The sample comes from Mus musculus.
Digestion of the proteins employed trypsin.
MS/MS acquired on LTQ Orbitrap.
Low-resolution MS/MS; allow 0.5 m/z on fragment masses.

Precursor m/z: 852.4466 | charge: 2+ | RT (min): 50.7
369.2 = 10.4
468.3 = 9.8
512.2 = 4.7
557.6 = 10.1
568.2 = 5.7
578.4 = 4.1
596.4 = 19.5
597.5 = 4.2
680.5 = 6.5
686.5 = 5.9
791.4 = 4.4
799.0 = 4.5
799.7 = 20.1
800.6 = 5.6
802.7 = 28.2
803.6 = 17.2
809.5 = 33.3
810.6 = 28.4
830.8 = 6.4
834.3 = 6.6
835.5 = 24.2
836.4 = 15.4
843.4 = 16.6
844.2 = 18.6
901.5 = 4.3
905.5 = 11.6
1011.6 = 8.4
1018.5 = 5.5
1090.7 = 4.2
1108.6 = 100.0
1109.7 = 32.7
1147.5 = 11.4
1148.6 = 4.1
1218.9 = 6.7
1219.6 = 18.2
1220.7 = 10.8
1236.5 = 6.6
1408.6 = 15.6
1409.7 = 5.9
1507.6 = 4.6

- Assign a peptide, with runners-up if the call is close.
  - VPVGDQPPDIEYQIK[Label:13C(6)] (secure)

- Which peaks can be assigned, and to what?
  b5 468.3 | y4 557.6 | a6 568.2 | b6-H2O 578.4 | b6 596.4 | b6 iso1 597.5 | y5 686.5 | y6 799.7 | y6 iso1 800.6 | parent-H2O++ 843.4 | b9 905.5 | y8 1011.6 | b10 1018.5 | y9-H2O 1090.7 | y9 1108.6 | y9 iso1 1109.7 | b11 1147.5 | b11 iso1 1148.6 | y10-H2O 1218.9 | y10-NH3 1219.6 | y10-NH3 iso1 1220.7 | y10 1236.5 | y12 1408.6 | y12 iso1 1409.7

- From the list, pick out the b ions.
  b5, b6, b9, b10 and b11.

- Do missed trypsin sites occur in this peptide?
  None.

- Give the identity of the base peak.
  m/z 1108.6 is y9: the last 9 residues (PPDIEYQIK), charge 1+.